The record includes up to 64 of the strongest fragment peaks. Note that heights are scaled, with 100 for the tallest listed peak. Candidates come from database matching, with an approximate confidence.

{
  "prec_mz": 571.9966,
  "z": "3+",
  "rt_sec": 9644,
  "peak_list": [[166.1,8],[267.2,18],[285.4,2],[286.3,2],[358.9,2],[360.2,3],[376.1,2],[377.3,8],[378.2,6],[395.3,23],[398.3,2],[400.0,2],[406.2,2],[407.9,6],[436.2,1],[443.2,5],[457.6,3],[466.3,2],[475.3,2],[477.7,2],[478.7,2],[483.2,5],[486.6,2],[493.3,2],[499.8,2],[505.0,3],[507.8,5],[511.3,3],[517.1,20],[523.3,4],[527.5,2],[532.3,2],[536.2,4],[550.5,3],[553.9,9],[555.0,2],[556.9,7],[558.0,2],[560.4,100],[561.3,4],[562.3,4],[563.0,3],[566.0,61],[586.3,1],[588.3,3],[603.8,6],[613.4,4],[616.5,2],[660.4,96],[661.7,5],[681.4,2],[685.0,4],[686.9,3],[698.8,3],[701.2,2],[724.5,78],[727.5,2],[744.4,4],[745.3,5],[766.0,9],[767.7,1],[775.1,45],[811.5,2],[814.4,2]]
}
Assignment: [TMT6plex]-ADTALLALHALQTF, probability 99%
Mods: a TMT 6/10/11-plex tag on the N-terminus
Elemental formula: C76[13C]4H129N18[15N]O22
Calculated mass: 1712.9664 Da
Precursor mass error: +0.9 ppm
Matched intensity: 56%
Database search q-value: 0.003
Protein match: Uncharacterized protein (PAPYR_7483, A0ABQ8UD57)
Protein's organism: Paratrimastix pyriformis
Termini: one end was not made by the enzyme
Explained peaks: y_1 = 166.1, y_2 = 267.2, y_3-18 = 377.3, y_3 = 395.3, b_2-18 = 398.3, prec-18(3+) = 566.0, b_4 = 588.3, b_11(2+) = 660.4, b_12(2+) = 724.5, b_13-18(2+) = 766.0, b_13(2+) = 775.1

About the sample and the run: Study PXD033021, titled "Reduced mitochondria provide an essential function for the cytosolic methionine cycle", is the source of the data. Species: Paratrimastix pyriformis. Sample details: material: cells; tmt channels: differential centrifugation subcellular fractions (LOPIT). The digestion used trypsin. Peptides were fragmented with CID and the spectra were recorded on Orbitrap Fusion. The fragment scans are low resolution (about ±0.5 m/z).